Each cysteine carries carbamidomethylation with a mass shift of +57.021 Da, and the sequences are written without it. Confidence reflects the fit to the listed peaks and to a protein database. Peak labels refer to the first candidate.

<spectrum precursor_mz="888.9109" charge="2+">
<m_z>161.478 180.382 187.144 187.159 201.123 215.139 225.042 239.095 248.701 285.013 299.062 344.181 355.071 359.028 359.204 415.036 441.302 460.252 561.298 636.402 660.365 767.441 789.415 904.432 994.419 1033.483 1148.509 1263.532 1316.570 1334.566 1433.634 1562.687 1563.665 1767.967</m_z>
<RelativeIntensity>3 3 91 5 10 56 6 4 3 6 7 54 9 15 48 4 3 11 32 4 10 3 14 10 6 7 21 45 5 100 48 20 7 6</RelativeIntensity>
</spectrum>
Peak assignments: 359.204 (y3), 460.252 (y4), 561.298 (y5), 660.365 (y6), 789.415 (y7), 904.432 (y8), 1033.483 (y9), 1148.509 (y10), 1263.532 (y11), 1334.566 (y12), 1433.634 (y13), 1562.687 (y14), 215.139 (b2), 344.181 (b3), 1316.570 (y12-18), 187.144 (a2), 201.123 (int. VT)
Sequence: TIEVADDEDEVTTPSR, 99%
Modifications: none; Chemical formula: C72H117N19O33; Calculated monoisotopic mass: 1775.8061 Da; Observed mass: 1775.807 Da

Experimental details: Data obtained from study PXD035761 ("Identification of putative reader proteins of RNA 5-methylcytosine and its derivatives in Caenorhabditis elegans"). The sample under study is from Caenorhabditis elegans. Sample conditions: material: whole worm lysate, RNA bait pulldown; time: gravid adult; medium: NGM plates with E. coli HB101. For digestion, trypsin was used. The instrument used was Q Exactive. Processing: isotope clusters collapsed and converted to charge 1; other peaks left as measured.